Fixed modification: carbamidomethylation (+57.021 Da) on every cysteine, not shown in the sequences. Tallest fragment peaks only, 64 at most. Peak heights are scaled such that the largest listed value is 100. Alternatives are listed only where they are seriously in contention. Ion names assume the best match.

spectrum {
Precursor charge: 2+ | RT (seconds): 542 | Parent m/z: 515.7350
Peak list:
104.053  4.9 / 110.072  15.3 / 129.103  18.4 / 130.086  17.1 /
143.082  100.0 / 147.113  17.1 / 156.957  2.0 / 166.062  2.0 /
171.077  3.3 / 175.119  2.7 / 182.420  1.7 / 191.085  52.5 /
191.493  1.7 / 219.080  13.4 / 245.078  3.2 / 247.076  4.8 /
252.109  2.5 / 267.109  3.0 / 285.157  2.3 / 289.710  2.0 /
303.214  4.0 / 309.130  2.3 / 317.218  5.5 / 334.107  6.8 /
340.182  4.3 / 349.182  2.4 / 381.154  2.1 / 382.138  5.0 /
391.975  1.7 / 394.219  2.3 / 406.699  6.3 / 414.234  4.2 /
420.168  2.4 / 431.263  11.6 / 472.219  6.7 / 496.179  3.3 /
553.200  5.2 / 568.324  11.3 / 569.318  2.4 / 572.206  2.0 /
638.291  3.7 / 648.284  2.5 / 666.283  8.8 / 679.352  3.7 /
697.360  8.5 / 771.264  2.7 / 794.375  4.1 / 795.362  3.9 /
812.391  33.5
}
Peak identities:
mz,ion
147.113,y1 +K
317.218,y3 +GL
431.263,y4 +N
568.324,y5 +H
697.360,y6 +E
349.182,y6 2+
812.391,y7 +D
406.699,y7 2+
472.219,y8 2+ +M
219.080,b2 +SM
334.107,b3 +D
129.103,y1-H2O
130.086,y1-NH3
414.234,y4-NH3
679.352,y6-H2O
340.182,y6-H2O 2+
794.375,y7-H2O
795.362,y7-NH3
191.085,a2
245.078,internal DE
247.076,internal MD
252.109,internal HN
267.109,internal EH
285.157,internal NGL
309.130,internal HNG
381.154,internal EHN
382.138,internal DEH
496.179,internal DEHN
104.053,M immonium
110.072,H immonium
Shortlist: {"SMDEHNGLK": "99%"}
Molecular formula: C41H67N13O16S; Calculated monoisotopic mass: 1029.4549 Da; Cleavages seen: 7 of 8; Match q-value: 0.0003; Protein match: Microfibril-associated glycoprotein 4 (MFAP4, B5XCK0); Taxon: Salmo salar; Residues the ladder does not order: G7-L8

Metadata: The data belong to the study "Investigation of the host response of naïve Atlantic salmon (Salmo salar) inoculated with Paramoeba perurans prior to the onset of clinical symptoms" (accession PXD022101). The analysed material came from Salmo salar. Experimental condition: material: blood serum. Proteins were subjected to digestion with trypsin. Instrument: Q Exactive (fragmentation by HCD).